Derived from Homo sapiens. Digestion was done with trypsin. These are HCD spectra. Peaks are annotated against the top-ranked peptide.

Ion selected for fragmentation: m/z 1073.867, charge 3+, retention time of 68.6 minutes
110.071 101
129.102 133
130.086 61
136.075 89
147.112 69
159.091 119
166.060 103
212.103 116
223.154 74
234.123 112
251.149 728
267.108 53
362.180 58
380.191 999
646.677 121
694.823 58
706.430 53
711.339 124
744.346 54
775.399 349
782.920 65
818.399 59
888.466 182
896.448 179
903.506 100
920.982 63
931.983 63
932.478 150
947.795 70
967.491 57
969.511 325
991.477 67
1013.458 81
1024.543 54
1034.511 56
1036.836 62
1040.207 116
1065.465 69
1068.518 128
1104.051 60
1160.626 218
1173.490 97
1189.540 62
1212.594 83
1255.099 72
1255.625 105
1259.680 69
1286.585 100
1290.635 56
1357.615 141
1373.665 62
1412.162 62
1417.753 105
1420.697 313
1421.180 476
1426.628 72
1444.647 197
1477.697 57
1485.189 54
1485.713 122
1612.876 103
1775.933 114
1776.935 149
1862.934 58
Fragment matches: 380.19 -> b3, 251.15 -> b2, 775.40 -> y7, 1420.70 -> y27^2, 1160.63 -> y11, 1444.65 -> b13, 888.47 -> y17^2, 1776.94 -> y17 13C, 1357.62 -> b12, 129.10 -> y1-H2O, 711.34 -> b6, 212.10 -> internal PN, 1775.93 -> y17, 1417.75 -> y14, 110.07 -> imm H, 1286.59 -> b11, 1173.49 -> b10, 136.08 -> imm Y, 1013.46 -> b9, 223.15 -> a2, 1426.63 -> b13-H2O, 147.11 -> y1, 1065.47 -> b20-NH3^2, 1259.68 -> y12, 782.92 -> y15^2, 931.98 -> y18^2, 1412.16 -> y27-NH3^2, 130.09 -> y1-NH3, 1104.05 -> y21^2, 362.18 -> b3-H2O, 1862.93 -> y18, 967.49 -> y19^2, 1290.64 -> y25^2, 267.11 -> internal HE
Interpretation: LHEPYASSQC[Carbamidomethyl]IASPNFGTVSGLKPASMLEK
How sure: firm
PTMs: carbamidomethylation on C10; Elemental formula: C141H223N37O45S2; Calculated monoisotopic mass: 3218.5740 Da; Bonds covered: 15 of 29; From protein: Centriolar coiled-coil protein of 110 kDa (CCP110, O43303); Location: 504-533; Species: Homo sapiens; Order not shown by the fragments: L1-H2, P4-Y5, S7-Q9, P14-N15, G17-T18, S20-K23, P24-E29